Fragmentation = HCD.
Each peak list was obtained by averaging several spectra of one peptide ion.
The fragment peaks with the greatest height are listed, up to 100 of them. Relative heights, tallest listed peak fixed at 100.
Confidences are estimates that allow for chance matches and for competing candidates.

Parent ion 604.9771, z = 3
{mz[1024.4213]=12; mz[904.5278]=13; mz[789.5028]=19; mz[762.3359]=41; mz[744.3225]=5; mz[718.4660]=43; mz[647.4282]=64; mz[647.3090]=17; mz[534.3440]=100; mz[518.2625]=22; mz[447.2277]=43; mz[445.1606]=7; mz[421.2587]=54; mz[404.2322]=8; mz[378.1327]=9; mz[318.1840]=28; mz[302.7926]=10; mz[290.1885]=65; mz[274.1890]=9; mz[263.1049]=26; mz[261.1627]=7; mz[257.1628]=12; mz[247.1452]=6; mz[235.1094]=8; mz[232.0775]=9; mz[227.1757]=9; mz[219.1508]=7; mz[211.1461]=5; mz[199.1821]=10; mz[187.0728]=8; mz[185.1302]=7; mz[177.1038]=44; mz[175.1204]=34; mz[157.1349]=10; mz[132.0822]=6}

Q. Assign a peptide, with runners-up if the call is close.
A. [+57.0215]-FLEAEDFDAAIIFVR
How sure: 98%

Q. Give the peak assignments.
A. 175.1204 y1 | 274.1890 y2 | 421.2587 y3 | 534.3440 y4 | 647.4282 y5 | 718.4660 y6 | 789.5028 y7 | 904.5278 y8 | 318.1840 b2 | 447.2277 b3 | 518.2625 b4 | 647.3090 b5 | 762.3359 b6 | 257.1628 y2-NH3 | 404.2322 y3-NH3 | 744.3225 b6-H2O | 177.1038 a1 | 290.1885 a2 | 157.1349 internal AI-CO | 185.1302 internal AI | 187.0728 internal DA | 199.1821 internal II-CO | 219.1508 internal FV-CO | 227.1757 internal II | 235.1094 internal DF-CO | 247.1452 internal FV | 261.1627 internal IF | 263.1049 internal DF | 378.1327 internal DFD | 445.1606 internal EAED

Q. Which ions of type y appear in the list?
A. y1, y2, y3, y4, y5, y6, y7 and y8.